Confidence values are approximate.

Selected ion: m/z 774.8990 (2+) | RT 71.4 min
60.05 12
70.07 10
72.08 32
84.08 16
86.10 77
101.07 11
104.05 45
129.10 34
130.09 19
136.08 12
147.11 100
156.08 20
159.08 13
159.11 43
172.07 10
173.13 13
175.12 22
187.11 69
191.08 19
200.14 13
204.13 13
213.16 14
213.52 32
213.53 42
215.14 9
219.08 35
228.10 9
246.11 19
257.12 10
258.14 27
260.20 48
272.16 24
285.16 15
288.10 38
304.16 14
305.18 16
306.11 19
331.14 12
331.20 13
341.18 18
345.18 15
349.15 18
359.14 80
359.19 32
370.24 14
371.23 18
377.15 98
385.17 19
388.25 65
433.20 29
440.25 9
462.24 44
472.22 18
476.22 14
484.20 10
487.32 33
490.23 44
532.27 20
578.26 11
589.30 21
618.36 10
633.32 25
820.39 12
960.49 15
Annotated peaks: imm(S) at 60.05, imm(V) at 72.08, imm(K-NH3) at 84.08, imm(L/I) at 86.10, imm(Q) at 101.07, imm(M) at 104.05, y1-H2O at 129.10, y1-NH3 at 130.09, y1 at 147.11, internal-SA at 159.08, a2 at 191.08, internal-IV at 213.16, b2 at 219.08, internal-SSA-H2O at 228.10, internal-SSA at 246.11, y2 at 260.20, internal-SAI at 272.16, b3-H2O at 288.10, b3 at 306.11, a4 at 349.15, b4-H2O at 359.14, internal-SSAI at 359.19, y3-H2O at 370.24, y3-NH3 at 371.23, b4 at 377.15, y3 at 388.25, a5 at 462.24, b5-H2O at 472.22, y4 at 487.32, b5 at 490.23, b6 at 589.30, y5 at 618.36, y8 at 960.49
Best candidate: MSSAIVNNNMVQIK
Posterior probability: 99%
Mods: none
Calculated mass: 1547.7800 Da
Error: +2.2 ppm
Explained intensity: 65%
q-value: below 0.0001
Protein match: Fatty acid synthase subunit alpha, fungi type (CNAG_02100, J9VSX5)
Residues: 1253-1266
Organism: Cryptococcus neoformans
Neutral mass: 1547.783 Da

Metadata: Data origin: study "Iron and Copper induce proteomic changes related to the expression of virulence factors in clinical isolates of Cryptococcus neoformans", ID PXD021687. Species of origin: Cryptococcus neoformans VNI. Proteins were proteolysed with trypsin. Spectra from Q Exactive HF.